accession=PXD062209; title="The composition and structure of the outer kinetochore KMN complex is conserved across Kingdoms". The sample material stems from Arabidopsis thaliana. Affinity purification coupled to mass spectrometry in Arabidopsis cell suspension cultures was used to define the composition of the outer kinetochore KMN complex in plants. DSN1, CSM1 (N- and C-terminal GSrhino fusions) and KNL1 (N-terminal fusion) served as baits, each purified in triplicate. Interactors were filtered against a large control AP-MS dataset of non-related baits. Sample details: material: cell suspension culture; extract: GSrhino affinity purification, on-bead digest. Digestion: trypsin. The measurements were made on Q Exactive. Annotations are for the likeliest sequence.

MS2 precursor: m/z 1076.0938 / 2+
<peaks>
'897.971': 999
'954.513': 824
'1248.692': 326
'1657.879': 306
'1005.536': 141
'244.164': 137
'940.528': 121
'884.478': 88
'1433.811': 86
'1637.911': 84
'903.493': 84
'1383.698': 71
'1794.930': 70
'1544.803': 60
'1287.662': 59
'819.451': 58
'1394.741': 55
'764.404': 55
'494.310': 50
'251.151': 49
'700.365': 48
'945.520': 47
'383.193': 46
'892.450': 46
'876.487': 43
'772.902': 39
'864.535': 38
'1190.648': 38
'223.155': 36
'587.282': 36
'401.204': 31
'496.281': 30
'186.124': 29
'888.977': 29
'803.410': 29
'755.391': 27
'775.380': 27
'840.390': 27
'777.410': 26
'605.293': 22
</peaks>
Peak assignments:
mz,ion
244.164,y2
494.310,y4
864.535,y8
1248.692,y12
1433.811,y14
1637.911,y16
819.451,y16²⁺
401.204,b4
903.493,b9
1287.662,b13
1544.803,b16
772.902,b16²⁺
1657.879,b17
1794.930,b18
897.971,b18²⁺
954.513,b19²⁺
383.193,b4-H2O
496.281,b5-H2O
700.365,b7-H2O
888.977,b18-H2O²⁺
945.520,b19-H2O²⁺
186.124,int. GK
223.155,int. IH-CO
251.151,int. IH
Putative peptide: LEGTIGFGKPTADVSAIHIPK
Posterior probability: 90%
PTMs: none
Elemental formula: C98H159N25O29
Monoisotopic mass: 2150.1736 Da
Precursor mass error: -0.2 ppm
Intensity explained: 81%
Bond coverage: 9 of 20
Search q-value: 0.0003
Residues the ladder does not order: L1-T4, G6-F7, G8-K9, P10-D13, V14-A16, P20-K21